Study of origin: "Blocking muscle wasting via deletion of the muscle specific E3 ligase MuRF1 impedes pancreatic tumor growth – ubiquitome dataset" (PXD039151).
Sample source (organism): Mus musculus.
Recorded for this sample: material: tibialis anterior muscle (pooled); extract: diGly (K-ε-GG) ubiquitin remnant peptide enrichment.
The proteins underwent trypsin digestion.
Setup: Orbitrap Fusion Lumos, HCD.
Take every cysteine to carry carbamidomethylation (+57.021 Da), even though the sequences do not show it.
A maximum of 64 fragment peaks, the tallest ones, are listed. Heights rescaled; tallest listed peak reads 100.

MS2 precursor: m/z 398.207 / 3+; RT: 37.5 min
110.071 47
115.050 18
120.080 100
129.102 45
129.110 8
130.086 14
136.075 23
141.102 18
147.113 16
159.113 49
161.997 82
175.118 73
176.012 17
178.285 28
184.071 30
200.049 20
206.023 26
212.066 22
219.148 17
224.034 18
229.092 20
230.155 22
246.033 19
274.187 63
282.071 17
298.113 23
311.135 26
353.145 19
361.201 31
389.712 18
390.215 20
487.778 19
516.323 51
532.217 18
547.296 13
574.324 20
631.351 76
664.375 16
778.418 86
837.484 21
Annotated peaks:
175.12 → y1 +R
274.19 → y2 +V
516.32 → y3 +K(gg)
631.35 → y4 +D
778.42 → y5 +F
389.71 → y5++
229.09 → b2 +NN
212.07 → b2-NH3
298.11 → b3-H2O
120.08 → immonium F
Candidate: NNSVFDK(gg)VR (99%)
Chemical formula: C50H81N17O17 | Explained intensity: 42% | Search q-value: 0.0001 | Source protein: NEDD4-like E3 ubiquitin-protein ligase WWP1 (Wwp1, Q8BZZ3) | Position in protein: 318-326 | Organism: Mus musculus | Observed mass: 1191.599 Da | Residues whose order the peaks leave open: S3-V4